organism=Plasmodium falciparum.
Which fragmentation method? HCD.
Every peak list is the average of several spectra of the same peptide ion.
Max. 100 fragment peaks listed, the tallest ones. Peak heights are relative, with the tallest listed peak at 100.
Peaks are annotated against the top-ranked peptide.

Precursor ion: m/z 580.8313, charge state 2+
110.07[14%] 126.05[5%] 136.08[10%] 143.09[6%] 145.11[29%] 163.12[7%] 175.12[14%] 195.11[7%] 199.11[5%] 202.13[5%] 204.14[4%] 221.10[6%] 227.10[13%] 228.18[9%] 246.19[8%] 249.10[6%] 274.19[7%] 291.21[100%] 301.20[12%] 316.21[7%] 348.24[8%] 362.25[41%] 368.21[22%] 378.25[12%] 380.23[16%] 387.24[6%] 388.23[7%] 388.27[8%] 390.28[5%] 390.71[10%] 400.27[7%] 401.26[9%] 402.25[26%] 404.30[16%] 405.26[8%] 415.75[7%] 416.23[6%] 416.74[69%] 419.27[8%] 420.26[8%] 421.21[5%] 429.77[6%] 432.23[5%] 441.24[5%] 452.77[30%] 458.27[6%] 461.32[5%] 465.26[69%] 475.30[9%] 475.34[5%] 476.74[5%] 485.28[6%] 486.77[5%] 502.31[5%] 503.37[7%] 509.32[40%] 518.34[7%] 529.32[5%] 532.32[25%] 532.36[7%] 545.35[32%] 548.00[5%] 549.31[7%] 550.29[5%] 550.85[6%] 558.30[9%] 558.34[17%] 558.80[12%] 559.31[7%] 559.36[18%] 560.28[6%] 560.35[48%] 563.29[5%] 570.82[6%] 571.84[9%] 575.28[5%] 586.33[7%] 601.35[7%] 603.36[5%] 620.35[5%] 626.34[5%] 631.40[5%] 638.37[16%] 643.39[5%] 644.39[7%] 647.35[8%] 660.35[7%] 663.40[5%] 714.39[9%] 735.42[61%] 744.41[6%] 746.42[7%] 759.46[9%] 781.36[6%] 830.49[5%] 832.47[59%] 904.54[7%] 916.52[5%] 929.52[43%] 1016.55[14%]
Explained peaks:
- 145.11: intact tag
- 195.11: internal PP
- 199.11: internal PE-CO
- 204.14: a1
- 227.10: internal PE
- 274.19: y1-NH3
- 291.21: y1
- 301.20: a2
- 362.25: y2
- 368.21: y5++
- 416.74: y6++
- 421.21: internal PPPE
- 465.26: y7++
- 509.32: y3
- 620.35: y4-H2O
- 638.37: y4
- 735.42: y5
- 832.47: y6
- 929.52: y7
Top candidate: [iTRAQ4plex]-SPPPEFAK[iTRAQ4plex] (high)
Chemical formula: C49[13C]6H85N11[15N]2O14
Explained intensity: 45%